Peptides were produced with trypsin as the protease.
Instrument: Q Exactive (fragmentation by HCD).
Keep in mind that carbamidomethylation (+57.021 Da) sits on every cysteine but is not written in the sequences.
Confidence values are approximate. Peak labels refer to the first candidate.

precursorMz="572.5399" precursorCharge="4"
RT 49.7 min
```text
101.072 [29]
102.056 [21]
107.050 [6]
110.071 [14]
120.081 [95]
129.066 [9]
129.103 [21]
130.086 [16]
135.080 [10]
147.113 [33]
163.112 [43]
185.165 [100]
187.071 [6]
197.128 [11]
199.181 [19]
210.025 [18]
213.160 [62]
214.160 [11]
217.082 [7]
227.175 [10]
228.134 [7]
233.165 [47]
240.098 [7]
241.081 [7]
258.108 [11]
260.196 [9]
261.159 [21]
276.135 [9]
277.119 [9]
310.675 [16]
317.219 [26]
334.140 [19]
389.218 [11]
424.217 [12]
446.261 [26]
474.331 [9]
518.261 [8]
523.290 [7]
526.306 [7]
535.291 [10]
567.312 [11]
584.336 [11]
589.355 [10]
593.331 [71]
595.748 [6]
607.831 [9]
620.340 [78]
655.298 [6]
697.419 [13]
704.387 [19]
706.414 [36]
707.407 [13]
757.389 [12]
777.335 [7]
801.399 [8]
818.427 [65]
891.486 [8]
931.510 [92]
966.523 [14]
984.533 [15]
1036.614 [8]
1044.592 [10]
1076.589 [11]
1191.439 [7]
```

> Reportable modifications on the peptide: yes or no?
None.

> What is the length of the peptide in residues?
A total of 20 residues.

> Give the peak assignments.
147.113 y1; 260.196 y2; 317.219 y3; 446.261 y4; 593.331 y5; 706.414 y6; 1076.589 y10; 757.389 y14++; 261.159 b2; 389.218 b3; 518.261 b4; 129.103 y1-H2O; 130.086 y1-NH3; 233.165 a2; 240.098 int. GEA-H2O; 258.108 int. GEA; 334.140 int. FEG; 101.072 imm(Q); 102.056 imm(E); 110.071 imm(H); 120.081 imm(F)

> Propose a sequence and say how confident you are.
LFQEQQNEGHGEALLFEGIK [99%]